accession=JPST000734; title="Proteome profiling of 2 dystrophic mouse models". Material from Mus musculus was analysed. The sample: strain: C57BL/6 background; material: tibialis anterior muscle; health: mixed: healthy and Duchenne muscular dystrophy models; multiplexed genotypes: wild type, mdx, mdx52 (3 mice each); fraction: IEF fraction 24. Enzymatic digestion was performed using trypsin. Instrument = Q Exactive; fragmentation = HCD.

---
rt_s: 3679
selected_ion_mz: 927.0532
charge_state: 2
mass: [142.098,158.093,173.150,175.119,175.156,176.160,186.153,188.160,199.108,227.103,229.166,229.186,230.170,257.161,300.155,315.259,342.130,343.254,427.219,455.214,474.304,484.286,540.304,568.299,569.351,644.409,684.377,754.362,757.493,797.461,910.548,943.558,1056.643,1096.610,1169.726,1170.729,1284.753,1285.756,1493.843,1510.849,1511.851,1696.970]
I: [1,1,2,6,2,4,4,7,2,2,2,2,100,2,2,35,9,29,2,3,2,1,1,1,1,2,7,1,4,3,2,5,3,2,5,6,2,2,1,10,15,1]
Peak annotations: 158.093 y1-NH3 | 175.119 y1 | 199.108 internal-PE-CO | 227.103 internal-PE | 230.170 cleaved tag | 257.161 y2-NH3 | 300.155 internal-LGE | 315.259 a1 | 342.130 internal-PED | 343.254 b1 | 455.214 internal-PEDI | 474.304 y4 | 568.299 internal-PEDIL | 569.351 b3 | 644.409 y6 | 684.377 b4 | 757.493 y7 | 797.461 b5 | 910.548 b6 | 943.558 y9 | 1056.643 y10 | 1096.610 b8 | 1169.726 y11 | 1170.729 y11 13C | 1284.753 y12 | 1285.756 y12 13C | 1510.849 y14 | 1511.851 y14 13C
Matches:
1) (+229.16)-IPEDILGEIAVSIVR (99%)
Chemical formula: C81[13C]4H146N19[15N]O25 | Error: +2.5 ppm | Cleavages seen: 9 of 14 | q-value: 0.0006 | Protein: Dual specificity mitogen-activated protein kinase kinase 3 (Map2k3, O09110) | Protein's organism: Mus musculus